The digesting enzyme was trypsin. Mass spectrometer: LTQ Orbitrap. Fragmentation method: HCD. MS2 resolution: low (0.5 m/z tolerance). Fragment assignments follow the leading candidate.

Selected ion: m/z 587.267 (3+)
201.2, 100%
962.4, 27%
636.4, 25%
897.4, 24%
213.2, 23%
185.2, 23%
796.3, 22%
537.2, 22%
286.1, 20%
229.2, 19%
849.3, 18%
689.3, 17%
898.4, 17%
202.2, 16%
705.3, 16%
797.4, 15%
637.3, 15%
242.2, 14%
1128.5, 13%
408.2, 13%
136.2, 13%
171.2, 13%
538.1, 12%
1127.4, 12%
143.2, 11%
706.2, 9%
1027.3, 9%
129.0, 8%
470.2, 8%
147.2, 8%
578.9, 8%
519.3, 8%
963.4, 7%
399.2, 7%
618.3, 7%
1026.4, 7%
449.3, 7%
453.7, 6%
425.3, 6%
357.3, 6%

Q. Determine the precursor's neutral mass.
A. Using (m/z − 1.00728) × 3, the mass is 1758.779 Da.

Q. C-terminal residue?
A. K (lysine).

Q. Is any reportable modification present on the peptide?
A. Yes - carbamidomethylation on C10 and carbamidomethylation on C13.

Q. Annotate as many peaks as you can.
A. [(201.2, "a2"), (636.4, "y5"), (897.4, "y7"), (796.3, "y6"), (537.2, "y4"), (286.1, "b3"), (229.2, "b2"), (898.4, "y7 isotope"), (797.4, "y6 isotope"), (408.2, "y3"), (136.2, "imm(Y)"), (1127.4, "y9"), (129.0, "y1-H2O"), (470.2, "b5"), (147.2, "y1"), (519.3, "y4-H2O"), (399.2, "b4"), (618.3, "y5-H2O"), (1026.4, "y8"), (449.3, "y7++")]

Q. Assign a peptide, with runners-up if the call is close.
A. DIGLAYTETC[Carbamidomethyl]VEC[Carbamidomethyl]TK
Conf.: confident

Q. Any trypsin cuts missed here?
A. None present.